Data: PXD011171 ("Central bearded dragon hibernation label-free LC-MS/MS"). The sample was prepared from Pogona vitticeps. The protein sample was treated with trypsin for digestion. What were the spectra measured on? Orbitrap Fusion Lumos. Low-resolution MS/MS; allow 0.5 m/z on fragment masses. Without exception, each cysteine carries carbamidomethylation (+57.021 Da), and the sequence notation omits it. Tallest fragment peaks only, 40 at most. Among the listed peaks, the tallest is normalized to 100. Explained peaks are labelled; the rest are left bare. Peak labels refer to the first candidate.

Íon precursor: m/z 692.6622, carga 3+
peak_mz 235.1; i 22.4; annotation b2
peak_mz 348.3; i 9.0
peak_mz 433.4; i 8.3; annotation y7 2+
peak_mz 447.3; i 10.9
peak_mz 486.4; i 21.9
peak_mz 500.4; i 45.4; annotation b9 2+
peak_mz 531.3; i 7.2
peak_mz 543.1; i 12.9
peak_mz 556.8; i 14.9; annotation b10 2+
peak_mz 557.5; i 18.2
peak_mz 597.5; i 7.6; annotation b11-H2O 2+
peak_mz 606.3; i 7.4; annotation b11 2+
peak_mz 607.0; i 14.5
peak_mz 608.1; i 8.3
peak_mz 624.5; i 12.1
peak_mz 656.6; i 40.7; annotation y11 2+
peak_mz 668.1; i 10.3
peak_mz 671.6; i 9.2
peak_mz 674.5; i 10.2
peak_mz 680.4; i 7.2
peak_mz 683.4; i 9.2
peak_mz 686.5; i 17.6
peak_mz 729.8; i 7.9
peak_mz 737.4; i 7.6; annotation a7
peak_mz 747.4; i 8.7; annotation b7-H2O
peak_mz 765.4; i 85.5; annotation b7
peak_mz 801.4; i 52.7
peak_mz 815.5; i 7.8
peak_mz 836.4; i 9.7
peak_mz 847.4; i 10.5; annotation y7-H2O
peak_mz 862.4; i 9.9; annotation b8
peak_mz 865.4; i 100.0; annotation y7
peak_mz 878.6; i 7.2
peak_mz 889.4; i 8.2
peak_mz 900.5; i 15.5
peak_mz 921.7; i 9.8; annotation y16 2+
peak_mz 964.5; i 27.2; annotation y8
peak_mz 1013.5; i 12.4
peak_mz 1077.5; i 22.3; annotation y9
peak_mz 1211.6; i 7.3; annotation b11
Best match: YAGTKEDPHLVPSTEEM(+15.99)R
Estimated confidence: 90%
Next best: none
Modified residues: oxidation on M17
Formula: C88H138N24O32S
Calculated monoisotopic mass: 2074.9630 Da
Error: +0.9 ppm
Intensity explained: 59%
Bond coverage: 6 of 17
Protein match: Cytochrome c oxidase subunit 5B, mitochondrial (COX5B, A0ABM5G0W0)
Residues: 70-87
Species: Pogona vitticeps
Stretches of unproven order: Y1-A2, G3-D7, P12-R18